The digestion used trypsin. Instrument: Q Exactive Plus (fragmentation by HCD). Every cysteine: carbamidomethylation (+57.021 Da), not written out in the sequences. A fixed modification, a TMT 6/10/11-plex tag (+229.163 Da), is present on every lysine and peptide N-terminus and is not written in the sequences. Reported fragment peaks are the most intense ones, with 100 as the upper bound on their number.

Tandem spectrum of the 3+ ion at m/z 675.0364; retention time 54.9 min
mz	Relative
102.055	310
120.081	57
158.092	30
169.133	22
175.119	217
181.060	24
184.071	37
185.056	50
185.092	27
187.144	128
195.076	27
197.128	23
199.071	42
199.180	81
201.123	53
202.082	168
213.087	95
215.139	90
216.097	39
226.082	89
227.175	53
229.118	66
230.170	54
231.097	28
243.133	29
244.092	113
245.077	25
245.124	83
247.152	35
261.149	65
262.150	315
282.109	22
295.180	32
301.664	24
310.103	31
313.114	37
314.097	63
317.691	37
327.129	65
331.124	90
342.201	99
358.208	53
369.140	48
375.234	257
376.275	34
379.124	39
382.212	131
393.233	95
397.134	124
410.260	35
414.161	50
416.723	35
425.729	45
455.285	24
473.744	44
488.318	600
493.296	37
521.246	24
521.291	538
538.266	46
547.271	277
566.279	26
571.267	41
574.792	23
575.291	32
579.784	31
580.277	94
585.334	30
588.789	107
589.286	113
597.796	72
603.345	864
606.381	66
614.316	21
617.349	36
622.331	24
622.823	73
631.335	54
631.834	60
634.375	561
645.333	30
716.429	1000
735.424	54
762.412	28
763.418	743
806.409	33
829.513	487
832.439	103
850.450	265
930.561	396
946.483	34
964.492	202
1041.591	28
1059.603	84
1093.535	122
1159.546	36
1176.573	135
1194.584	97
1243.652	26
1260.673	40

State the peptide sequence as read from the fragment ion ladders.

Taking the precursor at m/z 675.0364 with its charge of 3+, we get a neutral mass of 2022.087 Da.

y ions in order from the C-terminus, measured from water plus a proton (19.018):
y1 175.119: +156.101 = R
y2 262.150: +87.031 = S
y3 375.234: +113.084 = L/I
y4 488.318: +113.084 = L/I
y5 603.345: +115.027 = D
y6 716.429: +113.084 = L/I
y7 829.513: +113.084 = L/I
y8 930.561: +101.048 = T
y9 1059.603: +129.042 = E
y11 1260.673: +201.070 = maybe N + S; order not shown
Spacing between the final y ion and MH+: 762.42 = an unresolved gap

b ladder from the N-terminus, baseline proton = 1.007:
b1 393.233: +392.226 = Y with the terminal +229.16
b2 521.291: +128.058 = Q
b3 634.375: +113.084 = L/I
b4 763.418: +129.043 = E
b5 850.450: +87.032 = S
b6 964.492: +114.042 = N
b7 1093.535: +129.043 = E
b8 1194.584: +101.049 = T

The peptide assignment is YQLESNETLLDILSR, for which the calculated mass is 2022.084 Da. The masses do not tell L from I, so that choice is not read from the ladders.

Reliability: very high
Annotated peaks: [(102.055, "imm E"), (158.092, "y(1)-NH3"), (175.119, "y(1)"), (184.071, "int. SN-H2O"), (187.144, "int. TL-CO"), (197.128, "int. TL-H2O"), (199.180, "int. LL-CO"), (201.123, "int. LS"), (202.082, "int. SN"), (213.087, "int. ET-H2O"), (215.139, "int. TL"), (216.097, "int. NE-CO"), (226.082, "int. NE-H2O"), (227.175, "int. LL"), (229.118, "int. LD"), (230.170, "whole tag"), (231.097, "int. ET"), (243.133, "int. LE"), (244.092, "int. NE"), (245.124, "y(2)-NH3"), (262.150, "y(2)"), (313.114, "int. ESN-H2O"), (331.124, "int. ESN"), (342.201, "int. LLD"), (358.208, "y(3)-NH3"), (375.234, "y(3)"), (393.233, "b(1)"), (455.285, "int. LLDI"), (488.318, "y(4)"), (493.296, "a(2)"), (521.291, "b(2)"), (585.334, "y(5)-H2O"), (603.345, "y(5)"), (606.381, "a(3)"), (617.349, "b(3)-NH3"), (622.331, "y(11)-NH3²⁺"), (634.375, "b(3)"), (716.429, "y(6)"), (735.424, "a(4)"), (763.418, "b(4)"), (829.513, "y(7)"), (832.439, "b(5)-H2O"), (850.450, "b(5)"), (930.561, "y(8)"), (946.483, "b(6)-H2O"), (964.492, "b(6)"), (1041.591, "y(9)-H2O"), (1059.603, "y(9)"), (1093.535, "b(7)"), (1176.573, "b(8)-H2O"), (1194.584, "b(8)"), (1243.652, "y(11)-NH3"), (1260.673, "y(11)")]